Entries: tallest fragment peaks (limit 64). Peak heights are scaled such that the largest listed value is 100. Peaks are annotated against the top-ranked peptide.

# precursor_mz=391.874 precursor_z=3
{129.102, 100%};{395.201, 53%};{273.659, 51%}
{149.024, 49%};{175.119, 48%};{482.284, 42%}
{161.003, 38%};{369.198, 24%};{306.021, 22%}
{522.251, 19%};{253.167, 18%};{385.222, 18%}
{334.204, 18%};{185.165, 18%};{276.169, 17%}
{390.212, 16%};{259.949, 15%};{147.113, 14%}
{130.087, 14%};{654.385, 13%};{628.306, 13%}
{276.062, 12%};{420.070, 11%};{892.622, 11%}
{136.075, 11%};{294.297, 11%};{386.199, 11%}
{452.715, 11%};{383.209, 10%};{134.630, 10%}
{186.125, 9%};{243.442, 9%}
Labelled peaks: 175.119 y1 +R; 276.169 y2 +T; 390.212 y3 +N; 273.659 y4 2+ +R; 395.201 y6 2+ +QD; 452.715 y7 2+ +D; 385.222 b3 +IRD; 628.306 b5 +QD; 522.251 y8-NH3 2+; 253.167 b2-NH3; 386.199 prec-NH3 3+
What it could be:
1) IRDQDRNTR (prob. 99%)
Chemical formula: C45H80N20O17
Explained intensity: 37%
Backbone bonds with an ion: 6 of 8
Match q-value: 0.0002
Protein match: SWI/SNF-related matrix-associated actin-dependent regulator of chromatin subfamily B member 1 (SMARCB1, Q12824)
Protein positions: 365-373
Precursor neutral mass: 1172.600 Da
Order taken from the database: I1-R2, Q4-D5

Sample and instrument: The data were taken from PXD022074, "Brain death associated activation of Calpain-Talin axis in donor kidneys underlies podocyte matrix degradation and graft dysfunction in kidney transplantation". The material is from Homo sapiens. The study asks whether proteolytic degradation of podocyte cytoskeletal proteins in kidneys donated after brain death relates to post-transplant graft dysfunction. Pooled donor kidney biopsies from suboptimal and good outcome groups were separated by SDS-PAGE, and gel lanes were cut into slices for protein topography and migration analysis (PROTOMAP). Each pool was run in two aliquot lanes. Recorded for this sample: run type: fraction series; material: kidney cortex biopsy, pooled; fraction: gel slice 15. Proteins were subjected to digestion with trypsin. Spectrometer: Q Exactive HF.